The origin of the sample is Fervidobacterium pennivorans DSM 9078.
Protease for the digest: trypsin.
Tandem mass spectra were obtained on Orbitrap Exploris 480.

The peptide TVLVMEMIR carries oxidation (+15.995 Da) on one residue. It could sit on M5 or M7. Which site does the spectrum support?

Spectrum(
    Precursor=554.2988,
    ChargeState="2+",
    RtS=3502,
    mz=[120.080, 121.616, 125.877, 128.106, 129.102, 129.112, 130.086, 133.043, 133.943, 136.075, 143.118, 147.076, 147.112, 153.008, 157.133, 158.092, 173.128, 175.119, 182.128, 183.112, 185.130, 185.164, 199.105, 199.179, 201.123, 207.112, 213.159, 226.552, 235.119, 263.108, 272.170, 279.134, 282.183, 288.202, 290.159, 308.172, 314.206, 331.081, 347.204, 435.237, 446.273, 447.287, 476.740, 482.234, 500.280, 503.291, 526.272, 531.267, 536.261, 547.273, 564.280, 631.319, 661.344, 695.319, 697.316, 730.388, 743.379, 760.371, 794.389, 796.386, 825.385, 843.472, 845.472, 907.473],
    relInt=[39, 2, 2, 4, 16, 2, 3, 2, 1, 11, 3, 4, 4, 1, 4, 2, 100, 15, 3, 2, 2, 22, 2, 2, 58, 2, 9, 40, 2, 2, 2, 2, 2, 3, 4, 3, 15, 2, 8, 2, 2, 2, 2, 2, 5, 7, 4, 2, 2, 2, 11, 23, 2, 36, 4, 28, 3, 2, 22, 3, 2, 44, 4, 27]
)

Evidence: y(3) at 435.237 and y(4) at 564.280. Fits M7. Does not fit M5. The site turns out to be M7: TVLVMEM[Oxidation]IR.

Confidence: very high
Marked peaks: 173.128 a(2); 201.123 b(2); 843.472 y(7)-CH4SO; 695.319 y(5); 730.388 y(6)-CH4SO; 907.473 y(7); 631.319 y(5)-CH4SO; 185.164 internal VL-CO; 794.389 y(6); 314.206 b(3); 175.119 y(1); 564.280 y(4); 213.159 internal VL; 500.280 y(4)-CH4SO; 288.202 y(2); 129.112 R immonium; 435.237 y(3); 183.112 b(2)-H2O; 158.092 y(1)-NH3